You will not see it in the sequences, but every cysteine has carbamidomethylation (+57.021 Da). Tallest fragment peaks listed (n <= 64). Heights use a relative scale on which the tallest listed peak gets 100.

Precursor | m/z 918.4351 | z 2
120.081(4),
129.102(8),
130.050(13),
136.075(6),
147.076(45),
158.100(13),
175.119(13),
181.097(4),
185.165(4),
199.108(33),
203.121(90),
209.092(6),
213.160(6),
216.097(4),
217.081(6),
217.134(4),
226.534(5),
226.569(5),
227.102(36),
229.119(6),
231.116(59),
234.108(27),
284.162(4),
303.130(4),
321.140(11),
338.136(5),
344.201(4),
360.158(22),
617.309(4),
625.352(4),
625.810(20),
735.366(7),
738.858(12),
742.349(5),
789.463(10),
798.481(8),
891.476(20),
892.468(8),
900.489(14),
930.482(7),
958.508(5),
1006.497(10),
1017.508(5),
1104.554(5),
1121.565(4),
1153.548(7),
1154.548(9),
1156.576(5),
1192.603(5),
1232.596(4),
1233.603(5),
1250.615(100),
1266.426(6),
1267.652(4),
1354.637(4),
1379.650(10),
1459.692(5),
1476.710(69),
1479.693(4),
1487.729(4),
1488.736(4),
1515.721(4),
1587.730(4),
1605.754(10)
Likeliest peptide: MVEPEPFDRPFGLSSQ
Estimated probability: 99%
Modified residues: none
Molecular formula: C82H122N20O26S
Share of listed intensity explained: 75%
Cleavages seen: 9 of 15
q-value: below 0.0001
Taxon: Fervidobacterium pennivorans
Precursor neutral mass: 1834.856 Da
Specificity: one end was not made by the enzyme
Stretches of unproven order: M1-V2, P6-F7, D8-R9, P10-L13
Ions assigned:
| m/z | ion |
|---|---|
| 120.081 | Imm-F |
| 130.050 | y1-NH3+ |
| 147.076 | y1+ |
| 199.108 | int(EP-CO) |
| 203.121 | a2+ |
| 209.092 | int(EP-H2O) |
| 216.097 | y2-H2O+ |
| 217.081 | y2-NH3+ |
| 227.102 | int(EP) |
| 229.119 | int(VE) |
| 231.116 | b2+ |
| 234.108 | y2+ |
| 303.130 | y3-H2O+ |
| 321.140 | y3+ |
| 360.158 | b3+ |
| 625.810 | y11++ |
| 735.366 | y7+ |
| 738.858 | y13++ |
| 742.349 | int(PEPFDR) |
| 1006.497 | y9+ |
| 1232.596 | y11-H2O+ |
| 1233.603 | y11-H2O+ M+1 |
| 1250.615 | y11+ |
| 1379.650 | y12+ |
| 1459.692 | y13-NH3+ |
| 1476.710 | y13+ |
| 1487.729 | a13+ |
| 1488.736 | a13+ M+1 |
| 1515.721 | b13+ |
| 1587.730 | y14-H2O+ |
| 1605.754 | y14+ |

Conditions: Source species: Fervidobacterium pennivorans DSM 9078. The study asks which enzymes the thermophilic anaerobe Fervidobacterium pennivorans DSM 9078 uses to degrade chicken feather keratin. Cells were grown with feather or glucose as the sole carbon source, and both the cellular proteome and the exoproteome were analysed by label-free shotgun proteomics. The sample: strain: DSM 9078; genome: CP003260. Cleaved with trypsin. Acquired on Orbitrap Exploris 480.